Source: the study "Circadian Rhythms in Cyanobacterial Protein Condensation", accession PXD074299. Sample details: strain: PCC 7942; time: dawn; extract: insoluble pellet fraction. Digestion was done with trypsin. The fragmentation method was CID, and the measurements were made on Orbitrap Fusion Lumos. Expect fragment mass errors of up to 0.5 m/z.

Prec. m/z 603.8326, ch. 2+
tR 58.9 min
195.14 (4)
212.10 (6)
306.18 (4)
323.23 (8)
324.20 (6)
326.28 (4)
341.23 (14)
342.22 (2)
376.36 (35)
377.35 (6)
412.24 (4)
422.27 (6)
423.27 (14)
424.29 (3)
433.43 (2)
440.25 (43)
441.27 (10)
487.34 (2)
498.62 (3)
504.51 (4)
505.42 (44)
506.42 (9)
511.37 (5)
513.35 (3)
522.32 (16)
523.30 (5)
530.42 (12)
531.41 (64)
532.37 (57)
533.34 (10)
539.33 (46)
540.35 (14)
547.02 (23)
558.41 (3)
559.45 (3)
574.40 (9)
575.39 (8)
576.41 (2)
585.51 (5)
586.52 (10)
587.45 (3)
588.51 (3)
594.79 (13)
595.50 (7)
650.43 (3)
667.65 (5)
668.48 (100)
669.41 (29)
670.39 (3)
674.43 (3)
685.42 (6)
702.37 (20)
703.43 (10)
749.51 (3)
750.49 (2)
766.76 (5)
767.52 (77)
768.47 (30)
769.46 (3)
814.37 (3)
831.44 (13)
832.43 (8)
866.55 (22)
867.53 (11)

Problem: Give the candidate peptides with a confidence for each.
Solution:
1. NPEVVYEK(tmt) 0.99

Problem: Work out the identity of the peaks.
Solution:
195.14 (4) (b2-NH3)
212.10 (6) (b2)
306.18 (4) (unknown)
323.23 (8) (b3-H2O)
324.20 (6) (unknown)
326.28 (4) (unknown)
341.23 (14) (b3)
342.22 (2) (unknown)
376.36 (35) (y1)
377.35 (6) (y1 13C)
412.24 (4) (a4)
422.27 (6) (b4-H2O)
423.27 (14) (b4-NH3)
424.29 (3) (b4-NH3 13C)
433.43 (2) (unknown)
440.25 (43) (b4)
441.27 (10) (b4 13C)
487.34 (2) (y2-H2O)
498.62 (3) (unknown)
504.51 (4) (unknown)
505.42 (44) (y2)
506.42 (9) (y2 13C)
511.37 (5) (a5)
513.35 (3) (unknown)
522.32 (16) (b5-NH3)
523.30 (5) (b5-NH3 13C)
530.42 (12) (unknown)
531.41 (64) (unknown)
532.37 (57) (unknown)
533.34 (10) (unknown)
539.33 (46) (b5)
540.35 (14) (b5 13C)
547.02 (23) (y7^2+)
558.41 (3) (unknown)
559.45 (3) (unknown)
574.40 (9) (unknown)
575.39 (8) (unknown)
576.41 (2) (unknown)
585.51 (5) (unknown)
586.52 (10) (unknown)
587.45 (3) (unknown)
588.51 (3) (unknown)
594.79 (13) (prec-H2O^2+)
595.50 (7) (unknown)
650.43 (3) (y3-H2O)
667.65 (5) (unknown)
668.48 (100) (y3)
669.41 (29) (y3 13C)
670.39 (3) (unknown)
674.43 (3) (a6)
685.42 (6) (b6-NH3)
702.37 (20) (b6)
703.43 (10) (b6 13C)
749.51 (3) (y4-H2O)
750.49 (2) (unknown)
766.76 (5) (unknown)
767.52 (77) (y4)
768.47 (30) (y4 13C)
769.46 (3) (unknown)
814.37 (3) (b7-NH3)
831.44 (13) (b7)
832.43 (8) (b7 13C)
866.55 (22) (y5)
867.53 (11) (y5 13C)

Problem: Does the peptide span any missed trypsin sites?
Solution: It has none.